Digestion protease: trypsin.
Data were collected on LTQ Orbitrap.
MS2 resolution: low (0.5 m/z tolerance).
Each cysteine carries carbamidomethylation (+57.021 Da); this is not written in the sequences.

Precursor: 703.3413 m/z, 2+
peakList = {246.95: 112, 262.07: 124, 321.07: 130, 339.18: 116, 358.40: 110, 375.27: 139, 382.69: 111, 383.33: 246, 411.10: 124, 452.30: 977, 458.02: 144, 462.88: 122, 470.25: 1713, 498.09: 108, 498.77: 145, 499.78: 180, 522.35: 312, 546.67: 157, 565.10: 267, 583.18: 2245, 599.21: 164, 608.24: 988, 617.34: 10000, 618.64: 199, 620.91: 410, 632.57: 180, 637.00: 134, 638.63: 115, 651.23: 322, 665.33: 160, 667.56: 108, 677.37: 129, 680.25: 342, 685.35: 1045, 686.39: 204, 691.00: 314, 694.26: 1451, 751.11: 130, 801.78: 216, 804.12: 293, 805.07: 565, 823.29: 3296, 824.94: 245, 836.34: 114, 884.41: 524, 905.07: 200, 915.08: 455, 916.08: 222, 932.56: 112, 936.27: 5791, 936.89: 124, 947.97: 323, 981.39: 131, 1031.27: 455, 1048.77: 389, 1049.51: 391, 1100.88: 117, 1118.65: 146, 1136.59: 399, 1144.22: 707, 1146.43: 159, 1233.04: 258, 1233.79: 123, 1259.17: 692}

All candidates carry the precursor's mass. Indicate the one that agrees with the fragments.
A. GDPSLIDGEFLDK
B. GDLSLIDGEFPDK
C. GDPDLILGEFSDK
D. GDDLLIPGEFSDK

Choice A (GDPSLIDGEFLDK).

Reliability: very strong
Peak annotations:
| m/z | ion |
|---|---|
| 522.35 | y(4) |
| 651.23 | y(5) |
| 823.29 | y(7) |
| 936.27 | y(8) |
| 1049.51 | y(9) |
| 1136.59 | y(10) |
| 617.34 | y(11)^2 |
| 470.25 | b(5) |
| 583.18 | b(6) |
| 884.41 | b(9) |
| 608.24 | y(11)-H2O^2 |
| 452.30 | b(5)-H2O |
| 565.10 | b(6)-H2O |
| 680.25 | b(7)-H2O |
| 694.26 | precursor-H2O^2 |